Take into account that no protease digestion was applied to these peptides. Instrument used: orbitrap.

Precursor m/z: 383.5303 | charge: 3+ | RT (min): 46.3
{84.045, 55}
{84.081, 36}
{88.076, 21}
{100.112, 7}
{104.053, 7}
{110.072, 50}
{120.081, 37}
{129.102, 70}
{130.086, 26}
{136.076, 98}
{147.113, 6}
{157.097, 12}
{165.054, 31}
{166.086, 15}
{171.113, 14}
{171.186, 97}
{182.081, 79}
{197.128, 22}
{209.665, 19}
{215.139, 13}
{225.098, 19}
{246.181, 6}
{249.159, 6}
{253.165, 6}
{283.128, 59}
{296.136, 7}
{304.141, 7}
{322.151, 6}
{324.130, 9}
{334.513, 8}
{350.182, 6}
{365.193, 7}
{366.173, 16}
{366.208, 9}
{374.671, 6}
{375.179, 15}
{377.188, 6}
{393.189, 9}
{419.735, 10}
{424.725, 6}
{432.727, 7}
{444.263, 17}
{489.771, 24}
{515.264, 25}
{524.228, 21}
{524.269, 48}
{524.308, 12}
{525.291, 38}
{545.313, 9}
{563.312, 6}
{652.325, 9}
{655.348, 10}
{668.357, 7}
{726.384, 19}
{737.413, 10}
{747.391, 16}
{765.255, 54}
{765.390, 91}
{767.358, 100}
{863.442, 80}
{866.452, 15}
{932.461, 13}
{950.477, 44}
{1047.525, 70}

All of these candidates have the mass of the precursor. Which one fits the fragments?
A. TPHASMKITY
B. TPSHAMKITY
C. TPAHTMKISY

Choose B, TPSHAMKITY. The counts of b and y ions that match are 9 for A, 11 for B and 4 for C.

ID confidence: near certain
Fragment matches:
y1	182.081
y2	283.128
y4	524.308
y5	655.348
y6	726.384
y7	863.442
y8	950.477
y9	1047.525
y9^2	524.269
b7^2	377.188
b8	866.452
y8-18	932.461
y9-18^2	515.264
b8-18^2	424.725
a2	171.113
internal-SHA	296.136
internal-PSH-18	304.141
internal-PSH	322.151
internal-PSHA	393.189
internal-AMKI	444.263
internal-PSHAM	524.228
internal-PSHAMK	652.325
imm(K-17)	84.081
imm(M)	104.053
imm(H)	110.072
imm(Y)	136.076